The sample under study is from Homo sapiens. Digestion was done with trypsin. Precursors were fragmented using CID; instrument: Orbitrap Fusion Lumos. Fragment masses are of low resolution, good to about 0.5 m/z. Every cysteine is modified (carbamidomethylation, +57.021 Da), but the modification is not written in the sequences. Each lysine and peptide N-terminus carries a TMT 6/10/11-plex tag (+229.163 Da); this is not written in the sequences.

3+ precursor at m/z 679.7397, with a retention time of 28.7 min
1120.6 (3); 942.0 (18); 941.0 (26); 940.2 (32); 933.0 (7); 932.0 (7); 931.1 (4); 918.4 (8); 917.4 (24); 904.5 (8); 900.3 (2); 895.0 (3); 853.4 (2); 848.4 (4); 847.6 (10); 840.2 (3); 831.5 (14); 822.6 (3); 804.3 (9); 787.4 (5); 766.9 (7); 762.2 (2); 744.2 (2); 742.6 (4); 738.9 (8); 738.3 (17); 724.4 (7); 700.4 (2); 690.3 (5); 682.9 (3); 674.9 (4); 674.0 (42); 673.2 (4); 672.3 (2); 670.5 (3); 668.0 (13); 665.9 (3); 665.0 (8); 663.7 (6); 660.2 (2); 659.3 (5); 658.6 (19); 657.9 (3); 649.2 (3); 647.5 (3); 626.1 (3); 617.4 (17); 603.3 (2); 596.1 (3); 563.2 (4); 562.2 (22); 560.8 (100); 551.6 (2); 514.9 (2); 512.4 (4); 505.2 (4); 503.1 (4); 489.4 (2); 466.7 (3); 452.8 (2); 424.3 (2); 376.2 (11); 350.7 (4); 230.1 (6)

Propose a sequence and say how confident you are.
LKFGTDLNQGEK, 99%

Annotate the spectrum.
350.7 b2^2
376.2 y1
505.2 y2
560.8 b6^2
562.2 y3
563.2 y3 isotope
617.4 b7^2
674.0 prec-H2O^3
690.3 y4
700.4 b2
738.3 b9^2
766.9 b10^2
787.4 y5-NH3
804.3 y5
831.5 b11^2
847.6 b3 or y11^2
904.5 b4
917.4 y6
918.4 y6 isotope
1120.6 b6

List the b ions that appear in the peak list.
b2, b4, b6, b7, b9, b10 and b11.

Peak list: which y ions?
y1, y2, y3, y4, y5 and y6.

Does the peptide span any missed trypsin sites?
The peptide has 1, after K2.